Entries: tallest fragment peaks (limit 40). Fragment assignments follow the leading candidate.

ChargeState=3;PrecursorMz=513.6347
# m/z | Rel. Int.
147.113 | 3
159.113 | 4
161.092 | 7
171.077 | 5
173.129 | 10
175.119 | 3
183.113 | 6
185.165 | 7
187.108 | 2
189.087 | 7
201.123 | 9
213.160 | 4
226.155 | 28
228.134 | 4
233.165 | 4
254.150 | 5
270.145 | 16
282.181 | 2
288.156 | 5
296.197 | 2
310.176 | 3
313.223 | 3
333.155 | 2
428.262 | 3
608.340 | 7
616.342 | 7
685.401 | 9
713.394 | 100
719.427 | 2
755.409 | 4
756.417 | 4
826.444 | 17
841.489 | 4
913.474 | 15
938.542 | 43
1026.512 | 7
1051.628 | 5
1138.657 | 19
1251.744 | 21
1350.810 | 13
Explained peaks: 175.119 y1 +R, 616.342 y6, 713.394 y7 +P, 841.489 y8 +K, 938.542 y9 +P, 1051.628 y10 +L, 1138.657 y11 +S, 1251.744 y12 +I, 1350.810 y13 +V, 719.427 y14^2 +S, 189.087 b2 +TS, 288.156 b3 +V, 171.077 b2-H2O, 270.145 b3-H2O, 161.092 a2, 159.113 internal SV-CO, 173.129 internal IS-CO, 183.113 internal IS-H2O, 185.165 internal VI-CO, 187.108 internal SV, 201.123 internal IS, 213.160 internal VI, 226.155 internal PK
Rank 1: TSVISLPKPPTTAAR
Probability: 99%
Modifications: none
Elemental formula: C68H119N19O21
Intensity explained: 77%
From protein: ATPase MORC2A (Morc2a, Q69ZX6)
Position in protein: 643-657
Stretches of unproven order: P10-A14

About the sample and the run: The sample was obtained from Mus musculus. The sample: material: RNA pull-down eluate from differentiated neuronal cell lysate; extract: desthiobiotinylated RNA affinity purification. For digestion, trypsin was used. The mass spectrometer was Q Exactive HF. Peaks come from MaxQuant's processed lists, in which most multiply charged fragments are given as 1+.